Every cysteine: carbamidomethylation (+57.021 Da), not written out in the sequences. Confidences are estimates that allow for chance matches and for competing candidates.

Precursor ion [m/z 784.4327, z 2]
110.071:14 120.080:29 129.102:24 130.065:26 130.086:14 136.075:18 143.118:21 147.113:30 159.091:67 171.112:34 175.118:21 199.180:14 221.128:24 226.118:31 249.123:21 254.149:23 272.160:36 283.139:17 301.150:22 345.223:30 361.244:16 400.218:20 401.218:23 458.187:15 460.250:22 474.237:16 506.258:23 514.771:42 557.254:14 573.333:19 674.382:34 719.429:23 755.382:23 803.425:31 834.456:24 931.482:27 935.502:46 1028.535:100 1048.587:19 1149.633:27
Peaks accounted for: y1 +K at 147.113 | y3 +TI at 361.244 | y7 at 719.429 | y8 +D at 834.456 | y9 +T at 935.502 | y10 +L at 1048.587 | y11 +T at 1149.633 | b2 +GL at 171.112 | b3 +T at 272.160 | y1-H2O at 129.102 | y1-NH3 at 130.086 | b3-H2O at 254.149 | b4-H2O at 401.218 | a2 at 143.118 | imm(F) at 120.080
Hits:
1. GLTFTLTDGTTVTIK - very strong
PTMs: none | Formula: C70H118N16O24 | Calculated monoisotopic mass: 1566.8505 Da | Bonds covered: 9 of 14
Probably mixed in: ATQVYDQDTWLPQETLDAVR (3+), giving y1 at 175.118 | b3 at 301.150 | y3 at 345.223 | b4 at 400.218 | y4 at 460.250 | y5 at 573.333 | y6 at 674.382 | y7 at 803.425 | y8 at 931.482 | y9 at 1028.535

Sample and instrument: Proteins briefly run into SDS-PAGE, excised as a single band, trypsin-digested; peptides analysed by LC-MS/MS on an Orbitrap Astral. Sample conditions: material: biological traces on historical clothing; extract: SDS-PAGE single band, trypsin digest. The peptides result from digestion with trypsin. For these measurements the instrument was Orbitrap Astral.